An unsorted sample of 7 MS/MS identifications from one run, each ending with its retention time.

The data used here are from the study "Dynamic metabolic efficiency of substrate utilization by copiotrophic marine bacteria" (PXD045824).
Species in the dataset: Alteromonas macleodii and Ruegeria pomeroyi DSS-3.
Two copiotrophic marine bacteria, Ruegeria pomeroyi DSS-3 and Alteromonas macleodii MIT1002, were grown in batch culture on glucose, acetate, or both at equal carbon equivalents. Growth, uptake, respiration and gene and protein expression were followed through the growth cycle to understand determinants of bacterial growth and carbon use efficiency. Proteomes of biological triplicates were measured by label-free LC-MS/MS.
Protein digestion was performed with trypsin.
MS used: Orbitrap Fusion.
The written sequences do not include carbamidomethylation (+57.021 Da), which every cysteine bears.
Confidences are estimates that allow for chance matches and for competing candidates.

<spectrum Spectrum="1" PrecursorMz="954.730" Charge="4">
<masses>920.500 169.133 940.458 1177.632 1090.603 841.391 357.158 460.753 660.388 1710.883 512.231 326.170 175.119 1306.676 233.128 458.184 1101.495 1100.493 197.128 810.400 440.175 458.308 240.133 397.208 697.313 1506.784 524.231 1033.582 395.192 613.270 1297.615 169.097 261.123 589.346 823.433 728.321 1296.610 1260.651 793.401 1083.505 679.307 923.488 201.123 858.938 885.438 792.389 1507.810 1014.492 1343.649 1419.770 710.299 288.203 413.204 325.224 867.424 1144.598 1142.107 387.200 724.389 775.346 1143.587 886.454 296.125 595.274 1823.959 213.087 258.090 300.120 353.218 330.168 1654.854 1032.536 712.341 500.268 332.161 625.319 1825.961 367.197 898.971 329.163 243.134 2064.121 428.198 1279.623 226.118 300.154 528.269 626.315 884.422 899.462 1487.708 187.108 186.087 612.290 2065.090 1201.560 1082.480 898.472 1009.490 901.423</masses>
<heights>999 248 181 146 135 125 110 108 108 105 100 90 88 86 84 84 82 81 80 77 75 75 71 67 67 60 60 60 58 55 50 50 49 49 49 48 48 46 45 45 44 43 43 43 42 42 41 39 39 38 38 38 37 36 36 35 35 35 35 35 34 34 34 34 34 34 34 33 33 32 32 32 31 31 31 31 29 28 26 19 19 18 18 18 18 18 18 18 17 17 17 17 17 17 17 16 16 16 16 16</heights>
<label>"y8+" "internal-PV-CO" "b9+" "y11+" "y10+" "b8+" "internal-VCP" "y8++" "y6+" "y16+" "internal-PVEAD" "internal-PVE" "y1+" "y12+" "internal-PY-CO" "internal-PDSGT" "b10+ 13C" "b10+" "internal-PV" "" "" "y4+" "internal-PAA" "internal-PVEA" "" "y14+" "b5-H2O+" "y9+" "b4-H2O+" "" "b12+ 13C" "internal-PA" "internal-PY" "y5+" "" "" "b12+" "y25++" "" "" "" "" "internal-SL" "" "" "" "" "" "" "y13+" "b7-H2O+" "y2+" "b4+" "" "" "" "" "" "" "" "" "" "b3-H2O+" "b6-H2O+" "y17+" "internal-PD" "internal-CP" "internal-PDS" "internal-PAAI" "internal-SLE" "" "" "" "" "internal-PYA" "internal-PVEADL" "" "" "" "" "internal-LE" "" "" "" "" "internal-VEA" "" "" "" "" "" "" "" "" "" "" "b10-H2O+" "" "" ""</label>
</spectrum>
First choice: ESPVEADLVCPVPDSGTPAAIGFSLESGIPYAMGIIR (0.99)
Eluted at 143.6 min

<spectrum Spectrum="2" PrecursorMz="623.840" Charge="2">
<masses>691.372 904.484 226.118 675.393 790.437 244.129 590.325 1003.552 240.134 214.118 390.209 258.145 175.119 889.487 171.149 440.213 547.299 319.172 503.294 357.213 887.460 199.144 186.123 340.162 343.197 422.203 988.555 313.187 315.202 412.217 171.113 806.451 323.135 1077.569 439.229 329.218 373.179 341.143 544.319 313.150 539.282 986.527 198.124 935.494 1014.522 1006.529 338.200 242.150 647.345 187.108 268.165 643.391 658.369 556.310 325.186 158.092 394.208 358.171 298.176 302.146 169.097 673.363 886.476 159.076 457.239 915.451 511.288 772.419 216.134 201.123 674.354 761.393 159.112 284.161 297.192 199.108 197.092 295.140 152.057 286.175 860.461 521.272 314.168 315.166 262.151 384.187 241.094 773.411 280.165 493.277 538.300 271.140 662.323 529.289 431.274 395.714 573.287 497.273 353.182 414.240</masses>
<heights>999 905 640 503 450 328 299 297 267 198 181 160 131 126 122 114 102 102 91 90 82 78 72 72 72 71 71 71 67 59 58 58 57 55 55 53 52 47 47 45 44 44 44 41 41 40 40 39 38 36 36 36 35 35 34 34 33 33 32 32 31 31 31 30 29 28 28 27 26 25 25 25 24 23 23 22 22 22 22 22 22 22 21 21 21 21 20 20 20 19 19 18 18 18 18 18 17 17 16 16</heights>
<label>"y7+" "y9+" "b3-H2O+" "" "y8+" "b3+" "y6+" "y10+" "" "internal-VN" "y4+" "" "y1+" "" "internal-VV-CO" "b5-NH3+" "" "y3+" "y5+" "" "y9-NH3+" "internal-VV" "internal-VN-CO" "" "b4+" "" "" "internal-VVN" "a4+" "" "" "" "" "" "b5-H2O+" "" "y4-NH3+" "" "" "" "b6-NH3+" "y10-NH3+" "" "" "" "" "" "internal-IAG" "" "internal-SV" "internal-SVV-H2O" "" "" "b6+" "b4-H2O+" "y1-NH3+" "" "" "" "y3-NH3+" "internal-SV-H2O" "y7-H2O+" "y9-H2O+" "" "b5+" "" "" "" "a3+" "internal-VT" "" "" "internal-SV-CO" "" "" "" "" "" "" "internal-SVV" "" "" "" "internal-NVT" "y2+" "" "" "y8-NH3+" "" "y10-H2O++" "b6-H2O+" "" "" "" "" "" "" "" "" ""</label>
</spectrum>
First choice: GSVVNVTSIAGSR (0.99)
Probable co-eluting peptide: ASVVVDPFGARK (2+, m/z 623.35): 159.076 [b2+], 258.145 [b3+], 357.213 [b4+], 431.274 [y4+], 675.393 [y6+], 889.487 [y8+], 988.555 [y9+]
Eluted at 68.4 min

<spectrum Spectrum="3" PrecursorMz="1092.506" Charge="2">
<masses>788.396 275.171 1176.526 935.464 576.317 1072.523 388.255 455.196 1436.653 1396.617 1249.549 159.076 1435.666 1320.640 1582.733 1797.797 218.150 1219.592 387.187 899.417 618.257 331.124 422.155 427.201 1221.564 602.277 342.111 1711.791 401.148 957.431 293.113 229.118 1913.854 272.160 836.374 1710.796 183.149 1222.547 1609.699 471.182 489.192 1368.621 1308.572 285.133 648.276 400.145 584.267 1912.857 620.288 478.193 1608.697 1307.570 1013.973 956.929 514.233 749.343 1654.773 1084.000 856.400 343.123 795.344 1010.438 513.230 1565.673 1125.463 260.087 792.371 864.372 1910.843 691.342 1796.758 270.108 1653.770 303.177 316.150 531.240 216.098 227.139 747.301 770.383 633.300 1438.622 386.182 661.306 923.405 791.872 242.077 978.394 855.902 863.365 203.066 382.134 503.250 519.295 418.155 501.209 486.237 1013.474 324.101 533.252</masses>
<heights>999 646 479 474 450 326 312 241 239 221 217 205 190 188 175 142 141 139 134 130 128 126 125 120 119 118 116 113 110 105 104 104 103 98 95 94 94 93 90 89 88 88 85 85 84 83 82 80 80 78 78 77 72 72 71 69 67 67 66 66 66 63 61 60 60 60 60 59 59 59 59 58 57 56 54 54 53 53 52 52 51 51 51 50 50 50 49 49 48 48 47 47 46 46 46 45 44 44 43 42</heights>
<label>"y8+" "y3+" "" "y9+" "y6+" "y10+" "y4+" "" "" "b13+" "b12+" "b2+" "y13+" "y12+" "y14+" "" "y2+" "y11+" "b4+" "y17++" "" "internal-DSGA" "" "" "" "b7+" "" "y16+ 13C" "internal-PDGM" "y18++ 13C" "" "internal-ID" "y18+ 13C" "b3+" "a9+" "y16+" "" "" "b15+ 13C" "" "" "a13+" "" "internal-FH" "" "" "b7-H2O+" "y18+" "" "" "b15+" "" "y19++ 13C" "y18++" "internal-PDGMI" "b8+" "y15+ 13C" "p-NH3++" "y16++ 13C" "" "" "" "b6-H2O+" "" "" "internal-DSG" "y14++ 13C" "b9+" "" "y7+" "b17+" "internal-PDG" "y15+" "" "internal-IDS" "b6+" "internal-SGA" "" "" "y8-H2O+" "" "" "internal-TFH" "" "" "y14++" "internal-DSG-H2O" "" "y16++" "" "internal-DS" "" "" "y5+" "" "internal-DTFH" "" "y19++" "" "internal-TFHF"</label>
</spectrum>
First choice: SAIDSGAFDTFHFPDGMIGAK (0.99)
Eluted at 115.4 min

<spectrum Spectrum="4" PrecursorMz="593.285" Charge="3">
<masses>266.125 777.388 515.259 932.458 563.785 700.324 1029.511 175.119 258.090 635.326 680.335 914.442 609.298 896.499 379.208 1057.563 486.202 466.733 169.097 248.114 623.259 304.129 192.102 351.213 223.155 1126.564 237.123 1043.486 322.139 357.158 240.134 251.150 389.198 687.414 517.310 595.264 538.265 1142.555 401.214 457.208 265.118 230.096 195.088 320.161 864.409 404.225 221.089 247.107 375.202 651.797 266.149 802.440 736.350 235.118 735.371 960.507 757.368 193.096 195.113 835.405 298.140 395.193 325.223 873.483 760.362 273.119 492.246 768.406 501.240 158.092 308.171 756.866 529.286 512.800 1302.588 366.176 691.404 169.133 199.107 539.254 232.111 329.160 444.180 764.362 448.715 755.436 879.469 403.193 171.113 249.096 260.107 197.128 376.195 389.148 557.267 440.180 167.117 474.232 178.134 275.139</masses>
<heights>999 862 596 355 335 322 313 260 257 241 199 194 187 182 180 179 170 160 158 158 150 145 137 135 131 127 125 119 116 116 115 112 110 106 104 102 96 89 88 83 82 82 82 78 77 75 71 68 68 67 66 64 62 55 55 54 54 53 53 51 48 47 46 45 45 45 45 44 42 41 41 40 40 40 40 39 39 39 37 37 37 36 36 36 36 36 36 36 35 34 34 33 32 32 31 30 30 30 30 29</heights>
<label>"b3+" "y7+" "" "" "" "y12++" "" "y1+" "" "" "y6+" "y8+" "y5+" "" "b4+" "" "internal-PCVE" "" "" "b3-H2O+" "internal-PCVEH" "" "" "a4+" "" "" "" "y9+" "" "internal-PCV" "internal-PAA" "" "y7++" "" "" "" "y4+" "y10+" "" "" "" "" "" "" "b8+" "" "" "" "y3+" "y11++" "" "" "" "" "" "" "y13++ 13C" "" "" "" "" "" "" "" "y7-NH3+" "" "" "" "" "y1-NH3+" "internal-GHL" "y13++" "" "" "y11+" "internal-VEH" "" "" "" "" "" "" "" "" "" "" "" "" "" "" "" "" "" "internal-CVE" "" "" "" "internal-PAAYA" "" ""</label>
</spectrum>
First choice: AGHLPCVEHPAAYAER (0.99)
Eluted at 55.0 min

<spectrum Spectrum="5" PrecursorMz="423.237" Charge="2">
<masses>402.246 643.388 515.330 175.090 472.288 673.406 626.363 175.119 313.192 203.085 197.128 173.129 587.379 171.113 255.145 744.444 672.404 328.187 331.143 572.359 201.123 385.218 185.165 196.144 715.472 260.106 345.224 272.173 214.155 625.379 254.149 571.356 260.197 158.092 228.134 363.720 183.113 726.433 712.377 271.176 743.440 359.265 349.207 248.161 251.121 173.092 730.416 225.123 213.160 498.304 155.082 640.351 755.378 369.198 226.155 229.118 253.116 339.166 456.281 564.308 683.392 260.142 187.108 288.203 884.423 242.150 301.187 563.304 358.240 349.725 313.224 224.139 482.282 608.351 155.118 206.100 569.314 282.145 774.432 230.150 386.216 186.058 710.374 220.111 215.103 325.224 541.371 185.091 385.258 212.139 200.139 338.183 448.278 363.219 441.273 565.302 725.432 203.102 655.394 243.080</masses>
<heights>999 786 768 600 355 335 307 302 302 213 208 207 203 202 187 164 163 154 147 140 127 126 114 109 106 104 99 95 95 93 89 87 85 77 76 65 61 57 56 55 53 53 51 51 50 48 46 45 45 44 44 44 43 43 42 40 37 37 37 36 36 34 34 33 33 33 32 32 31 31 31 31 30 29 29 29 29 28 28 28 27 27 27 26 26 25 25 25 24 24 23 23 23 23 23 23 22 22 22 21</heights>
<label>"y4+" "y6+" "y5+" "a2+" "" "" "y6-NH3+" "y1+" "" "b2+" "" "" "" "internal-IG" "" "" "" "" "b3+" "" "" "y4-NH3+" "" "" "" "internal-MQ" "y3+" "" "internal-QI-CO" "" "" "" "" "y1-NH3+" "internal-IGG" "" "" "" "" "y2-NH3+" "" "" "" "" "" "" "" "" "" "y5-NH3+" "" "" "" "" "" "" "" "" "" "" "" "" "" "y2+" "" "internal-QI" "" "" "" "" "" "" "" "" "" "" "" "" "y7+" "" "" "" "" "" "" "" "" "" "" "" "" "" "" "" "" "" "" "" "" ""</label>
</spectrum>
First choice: AMQIGGIR (0.99)
Eluted at 56.4 min

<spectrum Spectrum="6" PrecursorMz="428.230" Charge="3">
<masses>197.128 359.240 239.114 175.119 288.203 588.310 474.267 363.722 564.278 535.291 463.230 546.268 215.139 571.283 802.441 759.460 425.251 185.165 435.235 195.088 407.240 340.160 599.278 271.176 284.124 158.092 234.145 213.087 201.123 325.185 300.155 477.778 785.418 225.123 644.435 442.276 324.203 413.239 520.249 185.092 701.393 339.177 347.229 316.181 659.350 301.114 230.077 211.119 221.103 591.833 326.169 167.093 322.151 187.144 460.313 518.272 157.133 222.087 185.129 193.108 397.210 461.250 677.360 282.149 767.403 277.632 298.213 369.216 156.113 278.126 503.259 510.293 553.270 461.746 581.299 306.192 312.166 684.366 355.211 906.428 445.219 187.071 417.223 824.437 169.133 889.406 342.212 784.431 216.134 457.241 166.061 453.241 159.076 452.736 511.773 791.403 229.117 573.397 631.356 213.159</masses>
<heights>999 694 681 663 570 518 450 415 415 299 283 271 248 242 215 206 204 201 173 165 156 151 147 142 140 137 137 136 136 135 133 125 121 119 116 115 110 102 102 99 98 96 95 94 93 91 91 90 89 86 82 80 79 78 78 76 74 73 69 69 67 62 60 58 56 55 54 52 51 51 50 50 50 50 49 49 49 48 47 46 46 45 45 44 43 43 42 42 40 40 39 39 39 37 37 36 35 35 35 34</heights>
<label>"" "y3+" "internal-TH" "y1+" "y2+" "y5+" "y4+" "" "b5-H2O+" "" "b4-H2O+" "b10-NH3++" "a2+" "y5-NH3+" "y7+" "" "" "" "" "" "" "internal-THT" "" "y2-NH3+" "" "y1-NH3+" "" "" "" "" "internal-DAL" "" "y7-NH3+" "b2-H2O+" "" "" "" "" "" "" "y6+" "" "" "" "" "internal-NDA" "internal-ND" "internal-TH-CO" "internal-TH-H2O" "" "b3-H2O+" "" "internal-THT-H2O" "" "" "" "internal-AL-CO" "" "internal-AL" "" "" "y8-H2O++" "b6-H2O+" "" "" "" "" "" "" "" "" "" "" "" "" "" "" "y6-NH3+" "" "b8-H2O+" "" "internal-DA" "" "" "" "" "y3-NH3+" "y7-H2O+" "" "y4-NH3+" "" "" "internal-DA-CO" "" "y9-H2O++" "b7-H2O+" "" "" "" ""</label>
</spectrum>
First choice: EITHTINDALR (0.99)
Eluted at 60.4 min

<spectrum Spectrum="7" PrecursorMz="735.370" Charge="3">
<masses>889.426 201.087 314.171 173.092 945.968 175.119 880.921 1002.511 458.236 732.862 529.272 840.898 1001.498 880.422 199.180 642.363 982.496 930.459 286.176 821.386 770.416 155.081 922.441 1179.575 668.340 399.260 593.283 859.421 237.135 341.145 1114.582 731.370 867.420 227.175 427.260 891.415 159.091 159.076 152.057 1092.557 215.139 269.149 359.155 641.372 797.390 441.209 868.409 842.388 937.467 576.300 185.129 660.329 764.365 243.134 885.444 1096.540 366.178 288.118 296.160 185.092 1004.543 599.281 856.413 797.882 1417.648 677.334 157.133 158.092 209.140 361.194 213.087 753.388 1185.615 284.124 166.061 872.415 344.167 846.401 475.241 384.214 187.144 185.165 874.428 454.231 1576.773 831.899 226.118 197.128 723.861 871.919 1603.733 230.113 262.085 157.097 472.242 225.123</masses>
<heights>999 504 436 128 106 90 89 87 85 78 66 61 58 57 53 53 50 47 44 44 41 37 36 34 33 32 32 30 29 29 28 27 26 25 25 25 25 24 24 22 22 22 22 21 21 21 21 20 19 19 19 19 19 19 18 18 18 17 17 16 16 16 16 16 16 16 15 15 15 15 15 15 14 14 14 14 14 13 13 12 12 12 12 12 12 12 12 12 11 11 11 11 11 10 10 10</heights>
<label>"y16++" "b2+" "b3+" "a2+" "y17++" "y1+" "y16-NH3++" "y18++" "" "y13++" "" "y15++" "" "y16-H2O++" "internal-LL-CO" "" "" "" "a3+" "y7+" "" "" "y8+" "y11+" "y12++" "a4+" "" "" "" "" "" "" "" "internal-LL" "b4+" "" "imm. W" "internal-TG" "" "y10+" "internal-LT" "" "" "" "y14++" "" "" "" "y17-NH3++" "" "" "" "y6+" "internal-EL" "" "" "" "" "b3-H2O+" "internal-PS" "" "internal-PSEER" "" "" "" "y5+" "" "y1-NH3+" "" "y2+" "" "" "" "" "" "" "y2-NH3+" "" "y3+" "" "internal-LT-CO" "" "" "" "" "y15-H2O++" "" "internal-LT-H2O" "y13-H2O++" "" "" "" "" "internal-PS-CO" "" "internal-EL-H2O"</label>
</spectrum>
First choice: AELLPSEERSGLTGSTTNWR (0.99)
Eluted at 80.9 min